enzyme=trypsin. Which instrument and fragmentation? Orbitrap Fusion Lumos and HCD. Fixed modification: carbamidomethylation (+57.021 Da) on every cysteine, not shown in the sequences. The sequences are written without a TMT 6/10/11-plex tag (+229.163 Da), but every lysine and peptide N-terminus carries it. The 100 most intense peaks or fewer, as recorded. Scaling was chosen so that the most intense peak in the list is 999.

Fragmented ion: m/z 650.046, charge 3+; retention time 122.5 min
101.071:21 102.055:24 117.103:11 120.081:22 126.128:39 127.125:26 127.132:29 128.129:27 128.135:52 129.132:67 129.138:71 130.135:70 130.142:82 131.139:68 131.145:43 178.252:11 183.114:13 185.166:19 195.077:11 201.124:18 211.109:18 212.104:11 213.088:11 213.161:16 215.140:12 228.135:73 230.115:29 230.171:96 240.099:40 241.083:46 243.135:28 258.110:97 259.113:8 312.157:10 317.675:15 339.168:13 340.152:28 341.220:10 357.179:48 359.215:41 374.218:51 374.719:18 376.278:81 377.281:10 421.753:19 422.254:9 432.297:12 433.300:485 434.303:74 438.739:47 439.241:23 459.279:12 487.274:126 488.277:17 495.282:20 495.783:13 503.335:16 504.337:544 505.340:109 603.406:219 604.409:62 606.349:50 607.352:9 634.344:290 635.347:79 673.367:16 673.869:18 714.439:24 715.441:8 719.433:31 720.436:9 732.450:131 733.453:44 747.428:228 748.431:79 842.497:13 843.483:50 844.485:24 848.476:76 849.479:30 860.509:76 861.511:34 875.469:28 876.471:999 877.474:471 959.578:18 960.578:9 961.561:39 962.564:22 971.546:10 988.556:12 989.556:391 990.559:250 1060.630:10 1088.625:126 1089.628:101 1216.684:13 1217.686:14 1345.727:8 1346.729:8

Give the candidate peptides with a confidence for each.
EQFLEIVQEVAGK
Certainty: 99%

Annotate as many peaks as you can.
Q immonium 101.07; E immonium 102.06; F immonium 120.08; reporter 126.13; reporter 127.13; reporter 127.13; reporter 128.13; reporter 128.14; reporter 129.13; reporter 129.14; reporter 130.14; reporter 130.14; reporter 131.14; reporter 131.15; IV-CO internal 185.17; IV internal 213.16; LE-CO internal 215.14; VQ internal 228.14; QE-CO internal 230.12; cleaved tag 230.17; QE-H2O internal 240.10; LE internal 243.14; QE internal 258.11; QE internal isotope 259.11; VQE-H2O internal 339.17; IVQ internal 341.22; VQE internal 357.18; b1 359.22; y1 376.28; y1 isotope 377.28; y6-H2O^2 421.75; y6-H2O^2 isotope 422.25; y2 433.30; y2 isotope 434.30; a2 459.28; b2 487.27; b2 isotope 488.28; y3 504.34; y3 isotope 505.34; y4 603.41; y4 isotope 604.41; a3 606.35; a3 isotope 607.35; b3 634.34; b3 isotope 635.35; y5-H2O 714.44; y5-H2O isotope 715.44; a4 719.43; a4 isotope 720.44; y5 732.45; y5 isotope 733.45; b4 747.43; b4 isotope 748.43; y6-H2O 842.50; y6-NH3 843.48; y6-NH3 isotope 844.49; a5 848.48; a5 isotope 849.48; y6 860.51; y6 isotope 861.51; b5 876.47; b5 isotope 877.47; y7 959.58; y7 isotope 960.58; a6 961.56; a6 isotope 962.56; b6-H2O 971.55; b6 989.56; b6 isotope 990.56; a7 1060.63; b7 1088.63; b7 isotope 1089.63; b8 1216.68; b8 isotope 1217.69; b9 1345.73; b9 isotope 1346.73

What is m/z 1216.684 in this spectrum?
The peak at m/z 1216.684 is b8: the first 8 residues (EQFLEIVQ), charge 1+.

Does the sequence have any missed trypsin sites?
Zero missed sites.

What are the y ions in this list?
y1, y2, y3, y4, y5, y6 and y7.

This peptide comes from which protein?
DUF4317 family protein (Dhaf_2494, B8FUA8), residues 244 to 256.